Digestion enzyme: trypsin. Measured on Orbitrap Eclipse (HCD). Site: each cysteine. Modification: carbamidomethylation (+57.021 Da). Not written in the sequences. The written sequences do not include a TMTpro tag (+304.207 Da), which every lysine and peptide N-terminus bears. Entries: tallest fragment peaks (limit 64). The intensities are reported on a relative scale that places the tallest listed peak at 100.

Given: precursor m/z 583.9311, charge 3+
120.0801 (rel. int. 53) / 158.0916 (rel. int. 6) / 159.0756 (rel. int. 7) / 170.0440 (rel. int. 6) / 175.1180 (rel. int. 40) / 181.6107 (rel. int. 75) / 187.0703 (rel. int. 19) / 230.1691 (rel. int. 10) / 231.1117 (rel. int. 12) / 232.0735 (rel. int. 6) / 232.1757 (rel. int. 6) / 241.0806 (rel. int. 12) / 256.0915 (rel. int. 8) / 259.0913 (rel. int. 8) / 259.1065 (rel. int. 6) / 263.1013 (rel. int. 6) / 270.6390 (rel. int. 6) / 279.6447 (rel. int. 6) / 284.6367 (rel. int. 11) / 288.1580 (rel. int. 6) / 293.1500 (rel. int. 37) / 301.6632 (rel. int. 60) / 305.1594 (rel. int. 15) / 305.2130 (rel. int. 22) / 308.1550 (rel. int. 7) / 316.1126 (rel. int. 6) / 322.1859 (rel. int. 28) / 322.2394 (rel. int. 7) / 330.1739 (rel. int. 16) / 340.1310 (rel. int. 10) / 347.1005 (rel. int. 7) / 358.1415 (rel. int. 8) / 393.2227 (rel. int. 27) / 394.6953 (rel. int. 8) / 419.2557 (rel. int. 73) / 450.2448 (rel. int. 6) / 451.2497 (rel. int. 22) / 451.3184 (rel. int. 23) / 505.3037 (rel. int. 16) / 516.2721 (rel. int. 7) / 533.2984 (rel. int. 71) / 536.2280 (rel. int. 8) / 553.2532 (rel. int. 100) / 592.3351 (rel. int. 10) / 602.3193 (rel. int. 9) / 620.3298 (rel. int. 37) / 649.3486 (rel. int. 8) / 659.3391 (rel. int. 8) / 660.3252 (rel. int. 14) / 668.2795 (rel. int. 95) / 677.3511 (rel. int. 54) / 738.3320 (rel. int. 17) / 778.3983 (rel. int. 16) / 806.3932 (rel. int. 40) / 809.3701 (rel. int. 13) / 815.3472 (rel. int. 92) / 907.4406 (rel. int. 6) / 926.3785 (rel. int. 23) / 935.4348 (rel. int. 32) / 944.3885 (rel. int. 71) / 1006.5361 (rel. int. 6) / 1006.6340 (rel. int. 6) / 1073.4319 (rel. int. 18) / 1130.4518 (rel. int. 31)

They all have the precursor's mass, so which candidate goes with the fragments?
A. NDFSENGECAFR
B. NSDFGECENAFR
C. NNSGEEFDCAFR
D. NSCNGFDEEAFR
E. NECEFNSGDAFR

Answer: C

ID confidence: 99%
Peaks accounted for: 120.0801: Imm-F, 158.0916: y(1)-NH3, 159.0756: int GE-CO, 175.1180: y(1), 187.0703: int GE, 232.0735: int CA, 241.0806: int EE-H2O, 259.0913: int EE, 263.1013: int FD, 305.1594: y(2)-NH3, 305.2130: intact tag, 316.1126: int GEE, 322.1859: y(2), 347.1005: int DCA, 393.2227: y(3), 419.2557: b(1), 505.3037: a(2), 516.2721: b(2)-NH3, 533.2984: b(2), 536.2280: y(4)-NH3, 553.2532: y(4), 592.3351: a(3), 602.3193: b(3)-H2O, 620.3298: b(3), 659.3391: b(4)-H2O, 660.3252: b(4)-NH3, 668.2795: y(5), 677.3511: b(4), 778.3983: a(5), 806.3932: b(5), 815.3472: y(6), 907.4406: a(6), 926.3785: y(7)-H2O, 935.4348: b(6), 944.3885: y(7), 1073.4319: y(8), 1130.4518: y(9)